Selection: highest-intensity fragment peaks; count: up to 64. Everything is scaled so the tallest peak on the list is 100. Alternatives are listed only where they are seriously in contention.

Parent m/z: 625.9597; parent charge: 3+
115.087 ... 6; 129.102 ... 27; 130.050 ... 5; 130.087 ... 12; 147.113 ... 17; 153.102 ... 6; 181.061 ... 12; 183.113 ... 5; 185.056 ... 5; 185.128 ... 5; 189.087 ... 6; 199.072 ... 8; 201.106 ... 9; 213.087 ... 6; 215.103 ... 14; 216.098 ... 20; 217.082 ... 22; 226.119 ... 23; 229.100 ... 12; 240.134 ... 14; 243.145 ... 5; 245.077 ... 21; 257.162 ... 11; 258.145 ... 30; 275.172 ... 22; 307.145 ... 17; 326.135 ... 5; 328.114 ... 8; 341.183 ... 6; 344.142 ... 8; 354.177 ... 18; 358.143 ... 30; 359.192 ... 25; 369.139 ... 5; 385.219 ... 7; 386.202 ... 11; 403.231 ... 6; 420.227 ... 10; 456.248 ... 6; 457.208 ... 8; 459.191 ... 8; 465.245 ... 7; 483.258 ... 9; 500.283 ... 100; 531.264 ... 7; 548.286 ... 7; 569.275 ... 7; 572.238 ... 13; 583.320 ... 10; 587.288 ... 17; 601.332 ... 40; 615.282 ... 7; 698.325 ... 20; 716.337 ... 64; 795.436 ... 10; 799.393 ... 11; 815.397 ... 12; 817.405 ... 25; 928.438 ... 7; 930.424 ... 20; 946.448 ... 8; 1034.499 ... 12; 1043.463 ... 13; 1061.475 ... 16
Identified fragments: 500.283 y4, 601.332 y5, 258.145 b2, 358.143 PME internal, 129.102 y1-H2O, 817.405 y7, 359.192 b3, 226.119 PQ internal, 217.082 TD internal, 275.172 y2, 245.077 DE internal, 930.424 b8, 698.325 b6-H2O, 354.177 PQQ internal, 147.113 y1, 587.288 b5, 1061.475 y9, 215.103 VD internal, 240.134 b2-H2O, 572.238 PMEVD internal, 1043.463 y9-H2O, 229.100 PM internal, 815.397 b7, 130.087 y1-NH3, 386.202 y3-NH3, 257.162 y2-H2O, 799.393 y7-H2O, 583.320 y5-H2O, 201.106 PM-CO internal, 483.258 y4-NH3, 946.448 y8, 459.191 ETPM internal, 199.072 TD-H2O internal, 569.275 b5-H2O, 928.438 y8-H2O, 385.219 y3-H2O, 189.087 TD-CO internal, 456.248 b4, 341.183 b3-H2O, 403.231 y3
ID: KETPMEVDETDTPQQK [0.99]
PTMs: none; Mass error: +0.3 ppm; Cleavages seen: 12 of 15; Precursor neutral mass: 1874.857 Da

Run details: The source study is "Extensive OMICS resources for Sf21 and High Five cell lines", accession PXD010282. Species in the dataset: Spodoptera frugiperda and Trichoplusia ni. Sample conditions: strain: Sf21; material: cells; extract: tryptic peptides, high pH reversed-phase prefractionated; method: MaxQuant Andromeda peak list, HCD FTMS. Protein digestion was performed with trypsin. Multiply charged fragments may be listed at their singly charged m/z, since the data were charge-deconvoluted.